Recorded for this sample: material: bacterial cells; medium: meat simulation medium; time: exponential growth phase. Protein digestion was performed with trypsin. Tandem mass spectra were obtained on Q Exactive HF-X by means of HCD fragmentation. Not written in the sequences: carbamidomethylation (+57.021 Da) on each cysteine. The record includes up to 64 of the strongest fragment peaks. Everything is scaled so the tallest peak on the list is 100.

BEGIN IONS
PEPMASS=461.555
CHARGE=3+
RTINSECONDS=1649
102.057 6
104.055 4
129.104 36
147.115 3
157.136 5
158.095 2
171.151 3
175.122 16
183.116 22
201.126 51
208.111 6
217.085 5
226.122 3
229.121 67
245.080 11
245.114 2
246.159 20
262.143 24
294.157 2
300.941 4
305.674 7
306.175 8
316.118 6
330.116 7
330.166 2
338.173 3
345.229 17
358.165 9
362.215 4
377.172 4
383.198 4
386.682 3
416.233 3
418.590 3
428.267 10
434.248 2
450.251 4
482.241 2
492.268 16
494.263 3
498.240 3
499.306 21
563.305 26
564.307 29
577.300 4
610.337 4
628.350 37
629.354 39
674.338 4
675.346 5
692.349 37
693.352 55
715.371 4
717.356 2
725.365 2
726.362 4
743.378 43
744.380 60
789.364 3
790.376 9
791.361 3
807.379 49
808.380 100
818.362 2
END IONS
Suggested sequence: MKGVENM[Oxidation]SIDDK
Confidence in the match: 90%
Backbone bonds with an ion: 5 of 11; Species: Brochothrix thermosphacta; Neutral mass: 1381.643 Da
Fragment ions:
102.057 → imm. E
104.055 → imm. M
129.104 → y(1)-H2O
147.115 → y(1)
245.114 → y(2)-NH3
262.143 → y(2)
330.166 → b(6)(2+)
377.172 → y(3)
416.233 → b(4)
Looks chimeric with: IDEAM[Oxidation]VAR, charge 2, m/z 460.74; its peaks: y(1) 175.122, b(2) 229.121, y(2) 246.159, y(3) 345.229, b(3) 358.165, y(4) 492.268, y(5) 563.305, y(6) 692.349, y(7) 807.379